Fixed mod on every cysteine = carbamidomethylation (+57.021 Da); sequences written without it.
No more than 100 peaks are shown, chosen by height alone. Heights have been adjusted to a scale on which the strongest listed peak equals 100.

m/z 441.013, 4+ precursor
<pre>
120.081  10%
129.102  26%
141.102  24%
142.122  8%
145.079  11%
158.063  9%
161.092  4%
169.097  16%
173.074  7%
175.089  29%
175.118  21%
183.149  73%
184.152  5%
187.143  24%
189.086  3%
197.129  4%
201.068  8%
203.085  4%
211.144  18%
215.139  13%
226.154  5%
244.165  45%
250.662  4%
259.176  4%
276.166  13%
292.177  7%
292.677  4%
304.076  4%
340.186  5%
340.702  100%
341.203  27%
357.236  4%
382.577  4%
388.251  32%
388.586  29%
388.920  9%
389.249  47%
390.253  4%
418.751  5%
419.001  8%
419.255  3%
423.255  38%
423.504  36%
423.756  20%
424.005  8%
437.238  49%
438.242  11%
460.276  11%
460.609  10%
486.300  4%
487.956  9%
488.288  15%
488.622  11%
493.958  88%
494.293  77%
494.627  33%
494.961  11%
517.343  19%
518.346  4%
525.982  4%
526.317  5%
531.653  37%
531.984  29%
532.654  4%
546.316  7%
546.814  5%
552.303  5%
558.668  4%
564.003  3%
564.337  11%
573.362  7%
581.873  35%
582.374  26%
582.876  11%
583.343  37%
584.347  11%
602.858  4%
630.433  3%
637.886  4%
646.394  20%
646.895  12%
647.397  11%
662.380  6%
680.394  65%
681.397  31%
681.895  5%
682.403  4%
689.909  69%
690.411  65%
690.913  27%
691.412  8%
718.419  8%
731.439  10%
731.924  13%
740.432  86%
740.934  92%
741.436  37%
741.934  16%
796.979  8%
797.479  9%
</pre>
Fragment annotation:
- 175.118: y1
- 276.166: y2
- 389.249: y3
- 517.343: y4
- 259.176: y4^2
- 630.433: y5
- 581.873: y9^2
- 388.251: y9^3
- 646.394: y10^2
- 689.909: y11^2
- 460.276: y11^3
- 740.432: y12^2
- 493.958: y12^3
- 796.979: y13^2
- 531.653: y13^3
- 564.003: y14^3
- 423.255: y14^4
- 169.097: b2
- 250.662: y4-17^2
- 357.236: y6-18^2
- 573.362: y9-17^2
- 637.886: y10-17^2
- 731.924: y12-17^2
- 141.102: a2
- 120.081: Imm-F
- 388.586: y9^3+i
- 388.920: y9^3+2i
- 390.253: y3+i
- 423.504: y14^4+i
- 423.756: y14^4+2i
- 424.005: y14^4+3i
- 460.609: y11^3+i
- 494.293: y12^3+i
- 494.627: y12^3+2i
- 494.961: y12^3+3i
- 518.346: y4+i
- 531.984: y13^3+i
- 582.374: y9^2+i
- 582.876: y9^2+2i
- 646.895: y10^2+i
- 647.397: y10^2+2i
- 690.411: y11^2+i
- 690.913: y11^2+2i
- 691.412: y11^2+3i
- 740.934: y12^2+i
- 741.436: y12^2+2i
- 741.934: y12^2+3i
- 797.479: y13^2+i
Possible peptides:
1) APITSEFRKTIKLTR [99%]
Theoretical neutral mass: 1760.0309 Da
Explained intensity: 60%
Organism: Homo sapiens
Neutral mass: 1760.023 Da
Residues whose order the peaks leave open: F7-T10

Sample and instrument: The sample derives from Homo sapiens. Peptides were generated by digestion with trypsin. The spectra were recorded with HCD fragmentation.